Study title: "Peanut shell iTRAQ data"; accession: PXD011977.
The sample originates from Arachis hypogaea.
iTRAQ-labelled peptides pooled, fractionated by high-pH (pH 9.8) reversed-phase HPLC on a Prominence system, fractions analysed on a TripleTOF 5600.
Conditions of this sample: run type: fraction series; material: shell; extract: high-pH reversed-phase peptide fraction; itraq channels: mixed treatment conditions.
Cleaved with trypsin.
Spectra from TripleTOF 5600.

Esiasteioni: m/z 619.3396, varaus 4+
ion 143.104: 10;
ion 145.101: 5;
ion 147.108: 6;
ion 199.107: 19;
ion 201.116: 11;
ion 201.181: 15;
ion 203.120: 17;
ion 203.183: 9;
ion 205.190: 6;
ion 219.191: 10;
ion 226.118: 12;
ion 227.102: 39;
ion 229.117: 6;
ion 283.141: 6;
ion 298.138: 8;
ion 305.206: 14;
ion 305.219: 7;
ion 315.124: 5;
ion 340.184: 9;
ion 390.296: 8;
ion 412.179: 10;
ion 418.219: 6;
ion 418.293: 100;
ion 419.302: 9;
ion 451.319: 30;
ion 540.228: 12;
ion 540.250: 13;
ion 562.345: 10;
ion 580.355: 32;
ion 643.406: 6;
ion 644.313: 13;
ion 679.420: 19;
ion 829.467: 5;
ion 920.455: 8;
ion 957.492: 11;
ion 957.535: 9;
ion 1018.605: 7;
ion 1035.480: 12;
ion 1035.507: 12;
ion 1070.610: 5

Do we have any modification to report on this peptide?
Yes; an iTRAQ 8-plex tag on the N-terminus and an iTRAQ 8-plex tag on K17.

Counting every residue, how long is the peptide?
Residues: 17.

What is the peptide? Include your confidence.
- [iTRAQ8plex]-LPQGEQLLDSAPEIVEK[iTRAQ8plex], 99%

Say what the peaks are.
internal-PE-CO 199.11
internal-PQ 226.12
internal-PE 227.10
internal-LD 229.12
internal-PQG 283.14
internal-APE 298.14
cleaved tag 305.21
internal-QGE 315.12
internal-PEI 340.18
a(1) 390.30
internal-PQGE 412.18
b(1) 418.29
b(1) M+1 419.30
y(1) 451.32
y(2)-H2O 562.35
y(2) 580.36
b(3) 643.41
y(3) 679.42
b(5) 829.47
b(6) 957.54
y(6) 1018.61
b(7) 1070.61